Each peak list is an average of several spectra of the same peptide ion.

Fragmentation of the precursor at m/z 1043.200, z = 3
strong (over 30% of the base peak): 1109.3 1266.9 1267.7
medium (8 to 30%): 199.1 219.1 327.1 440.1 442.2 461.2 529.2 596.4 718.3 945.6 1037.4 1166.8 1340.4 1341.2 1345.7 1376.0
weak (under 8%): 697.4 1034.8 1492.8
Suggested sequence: YTIAM(ox)LSDPSAALSVVFDKDGVLEQIGSGK
Probability correct: 90%
Alternative assignments: nothing close
Formula: C138H223N33O47S
Calculated mass: 3126.5795 Da
Backbone bonds with an ion: 9 of 29
Residues whose order the peaks leave open: Y1-I3, L6-S7, P9-V16, D18-L23, E24-Q25, I26-K30
Identified fragments:
461.2 → y5
596.4 → b5
718.3 → y7
1037.4 → precursor-H2O^3+
1109.3 → y22^2+
1166.8 → y23^2+
1266.9 → y25^2+
1340.4 → y26^2+
1345.7 → y13
1376.0 → y27^2+
1492.8 → y14

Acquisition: Sample species: Zea mays. Frag. method: HCD. MS2 resolution: low (0.5 m/z tolerance).